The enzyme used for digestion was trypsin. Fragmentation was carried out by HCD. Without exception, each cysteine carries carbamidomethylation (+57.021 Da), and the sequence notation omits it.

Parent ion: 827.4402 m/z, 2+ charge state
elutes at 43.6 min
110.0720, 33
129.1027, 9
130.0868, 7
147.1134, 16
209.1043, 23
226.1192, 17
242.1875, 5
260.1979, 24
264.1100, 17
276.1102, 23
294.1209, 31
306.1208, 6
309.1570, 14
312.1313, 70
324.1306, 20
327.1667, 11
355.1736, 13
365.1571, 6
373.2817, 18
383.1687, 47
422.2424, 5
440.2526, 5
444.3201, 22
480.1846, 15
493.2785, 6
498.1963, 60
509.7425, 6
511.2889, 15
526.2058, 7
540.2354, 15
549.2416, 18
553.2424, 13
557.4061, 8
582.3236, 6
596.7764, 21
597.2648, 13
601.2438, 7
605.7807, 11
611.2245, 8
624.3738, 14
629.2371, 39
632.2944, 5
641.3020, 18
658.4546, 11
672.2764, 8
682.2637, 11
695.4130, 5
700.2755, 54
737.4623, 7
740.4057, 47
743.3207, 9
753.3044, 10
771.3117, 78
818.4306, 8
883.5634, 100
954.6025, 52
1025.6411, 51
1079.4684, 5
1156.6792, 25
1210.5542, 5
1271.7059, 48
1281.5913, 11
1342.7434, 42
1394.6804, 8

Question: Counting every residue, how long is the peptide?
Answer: The peptide is 16 residues long.

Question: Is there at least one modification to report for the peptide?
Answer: None to report.

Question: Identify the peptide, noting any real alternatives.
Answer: SSHADMAAPQTLALLK (prob. 99%)

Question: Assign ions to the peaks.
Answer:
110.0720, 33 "imm. H"
129.1027, 9 "y1-H2O+"
130.0868, 7 "y1-NH3+"
147.1134, 16 "y1+"
209.1043, 23 "HA internal"
226.1192, 17 "PQ internal"
242.1875, 5 "y2-H2O+"
260.1979, 24 "y2+"
264.1100, 17 "n/a"
276.1102, 23 "n/a"
294.1209, 31 "b3-H2O+"
306.1208, 6 "n/a"
309.1570, 14 "PQT-H2O internal"
312.1313, 70 "b3+"
324.1306, 20 "HAD internal"
327.1667, 11 "PQT internal"
355.1736, 13 "a4+"
365.1571, 6 "b4-H2O+"
373.2817, 18 "y3+"
383.1687, 47 "b4+"
422.2424, 5 "n/a"
440.2526, 5 "PQTL internal"
444.3201, 22 "y4+"
480.1846, 15 "b5-H2O+"
493.2785, 6 "n/a"
498.1963, 60 "b5+"
509.7425, 6 "n/a"
511.2889, 15 "PQTLA internal"
526.2058, 7 "n/a"
540.2354, 15 "b11-H2O++"
549.2416, 18 "b11++"
553.2424, 13 "n/a"
557.4061, 8 "y5+"
582.3236, 6 "n/a"
596.7764, 21 "b12-H2O++"
597.2648, 13 "b12-NH3++"
601.2438, 7 "a6+"
605.7807, 11 "b12++"
611.2245, 8 "b6-H2O+"
624.3738, 14 "PQTLAL internal"
629.2371, 39 "b6+"
632.2944, 5 "b13-H2O++"
641.3020, 18 "b13++"
658.4546, 11 "y6+"
672.2764, 8 "a7+"
682.2637, 11 "b7-H2O+"
695.4130, 5 "n/a"
700.2755, 54 "b7+"
737.4623, 7 "n/a"
740.4057, 47 "y14++"
743.3207, 9 "a8+"
753.3044, 10 "b8-H2O+"
771.3117, 78 "b8+"
818.4306, 8 "prec-H2O++"
883.5634, 100 "y8+"
954.6025, 52 "y9+"
1025.6411, 51 "y10+"
1079.4684, 5 "b11-H2O+"
1156.6792, 25 "y11+"
1210.5542, 5 "b12+"
1271.7059, 48 "y12+"
1281.5913, 11 "b13+"
1342.7434, 42 "y13+"
1394.6804, 8 "b14+"

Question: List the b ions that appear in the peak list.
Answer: b3, b4, b5, b6, b7, b8, b11, b12, b13 and b14.

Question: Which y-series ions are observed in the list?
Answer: y1, y2, y3, y4, y5, y6, y8, y9, y10, y11, y12, y13 and y14.

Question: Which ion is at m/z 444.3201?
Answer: The signal at m/z 444.3201 corresponds to y4+, namely the last 4 residues (ALLK), charge 1+.